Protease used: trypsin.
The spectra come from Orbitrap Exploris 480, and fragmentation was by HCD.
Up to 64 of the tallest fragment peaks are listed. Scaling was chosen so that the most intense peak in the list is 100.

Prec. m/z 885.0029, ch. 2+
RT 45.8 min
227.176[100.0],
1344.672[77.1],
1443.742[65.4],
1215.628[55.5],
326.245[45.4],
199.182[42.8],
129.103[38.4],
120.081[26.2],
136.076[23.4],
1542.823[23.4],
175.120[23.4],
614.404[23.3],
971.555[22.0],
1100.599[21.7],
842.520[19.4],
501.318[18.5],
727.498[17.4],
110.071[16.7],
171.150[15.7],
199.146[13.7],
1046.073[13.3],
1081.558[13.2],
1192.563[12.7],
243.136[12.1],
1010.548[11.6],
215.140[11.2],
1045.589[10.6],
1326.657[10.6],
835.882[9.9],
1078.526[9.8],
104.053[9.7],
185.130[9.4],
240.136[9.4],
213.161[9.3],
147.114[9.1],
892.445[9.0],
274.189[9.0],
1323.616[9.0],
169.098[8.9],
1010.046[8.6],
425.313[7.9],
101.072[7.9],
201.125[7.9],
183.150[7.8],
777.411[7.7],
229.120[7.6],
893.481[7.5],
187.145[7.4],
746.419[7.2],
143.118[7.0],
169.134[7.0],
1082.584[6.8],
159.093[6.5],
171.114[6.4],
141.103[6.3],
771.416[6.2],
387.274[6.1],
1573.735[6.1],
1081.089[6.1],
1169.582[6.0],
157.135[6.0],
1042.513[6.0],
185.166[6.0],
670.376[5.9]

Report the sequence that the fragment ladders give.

A precursor at m/z 885.0029 with charge 2+ means a neutral mass of 1767.991 Da.

y ions read from the C-terminal end; the starting point is water plus a proton (19.018):
y1 175.120: +156.102 = R
y2 274.189: +99.069 = V
y3 387.274: +113.085 = L/I
y4 501.318: +114.044 = N
y5 614.404: +113.086 = L/I
y7 842.520: +228.116 = maybe D + L/I, or E + V; order not shown
y8 971.555: +129.035 = E
y9 1100.599: +129.044 = E
y10 1215.628: +115.029 = D
y11 1344.672: +129.044 = E
y12 1443.742: +99.070 = V
y13 1542.823: +99.081 = V
From the final y ion to the whole peptide (MH+): 226.18 = a mass that would fit L/I + L/I

Series: b; read from: N-terminus; start: a proton (1.007):
b2 227.176: +226.169 = a mass that would fit L/I + L/I
b3 326.245: +99.069 = V
b4 425.313: +99.068 = V
b ion 1042.513: +617.200 = residues not identified by this step

From b 1042.513, y 842.520 and the neutral mass: 115.03 = D
From b 1042.513, y 614.404 and the neutral mass: 113.09 = L/I

So far the sequence reads [226.169 Da]VVEDEEDLLNLVR, with masses in place of the unread parts. Read L as L or I.

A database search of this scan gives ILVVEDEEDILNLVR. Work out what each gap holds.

226.169 = IL (calculated 226.168)
The peptide's calculated mass is 1767.962 Da.

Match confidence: 90%
Annotated peaks:
227.176,b2
1344.672,y11
1443.742,y12
1215.628,y10
326.245,b3
199.182,a2
1542.823,y13
175.120,y1
614.404,y5
971.555,y8
1100.599,y9
842.520,y7
501.318,y4
171.150,int VV-28
199.146,int VV
1326.657,y11-18
213.161,int LV
274.189,y2
425.313,b4
201.125,int VE-28
229.120,int VE
1082.584,y9-18
387.274,y3
1042.513,b9
185.166,int LV-28
Apparently also in the isolation window: VPSYMNWDALGVMMR/2 at m/z 885.42, with y7 777.411, y8 892.445, y9 1078.526, y10 1192.563, y11 1323.616